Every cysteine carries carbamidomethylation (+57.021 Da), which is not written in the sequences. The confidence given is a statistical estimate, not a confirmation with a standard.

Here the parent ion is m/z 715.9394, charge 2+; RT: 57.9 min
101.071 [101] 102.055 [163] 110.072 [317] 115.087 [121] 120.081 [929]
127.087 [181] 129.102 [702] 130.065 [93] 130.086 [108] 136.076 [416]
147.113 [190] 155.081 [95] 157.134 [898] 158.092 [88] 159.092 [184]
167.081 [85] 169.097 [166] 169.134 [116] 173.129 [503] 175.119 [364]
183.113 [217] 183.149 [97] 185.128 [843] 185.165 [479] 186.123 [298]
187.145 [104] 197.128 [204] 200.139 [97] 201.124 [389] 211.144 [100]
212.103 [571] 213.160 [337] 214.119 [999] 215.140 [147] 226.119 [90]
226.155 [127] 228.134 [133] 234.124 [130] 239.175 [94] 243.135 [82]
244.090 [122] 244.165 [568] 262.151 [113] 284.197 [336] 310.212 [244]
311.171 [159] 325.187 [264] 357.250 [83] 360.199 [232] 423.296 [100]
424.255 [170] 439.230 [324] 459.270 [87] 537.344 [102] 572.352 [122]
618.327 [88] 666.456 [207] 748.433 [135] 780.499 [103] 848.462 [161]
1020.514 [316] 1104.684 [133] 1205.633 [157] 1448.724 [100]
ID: GGVLPNINPVLLPK 0.99
Modifications: none
Formula: C67H115N17O17
Calculated monoisotopic mass: 1429.8657 Da
Mass error: -1.0 ppm
Explained intensity: 23%
Cleavages seen: 8 of 13
Neutral mass: 1429.864 Da
Order not shown by the fragments: G1-V3, N6-I7, P9-L11
Peak labels: y1 = 147.113; y2 = 244.165; y3 = 357.250; y6 = 666.456; y7 = 780.499; y10 = 1104.684; b3 = 214.119; b5 = 424.255; y1-H2O = 129.102; y1-NH3 = 130.086; y2-H2O = 226.155; a3 = 186.123
Probably co-isolated: AIVIVTVNEGKGDFELVGQR [z=3] - y1 = 175.119; b2 = 185.128; b3 = 284.197; y3 = 360.199; y4 = 459.270; y5 = 572.352; y7 = 848.462; y9 = 1020.514; y11 = 1205.633

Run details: The peptides come from proteins digested with trypsin. Acquired with HCD fragmentation.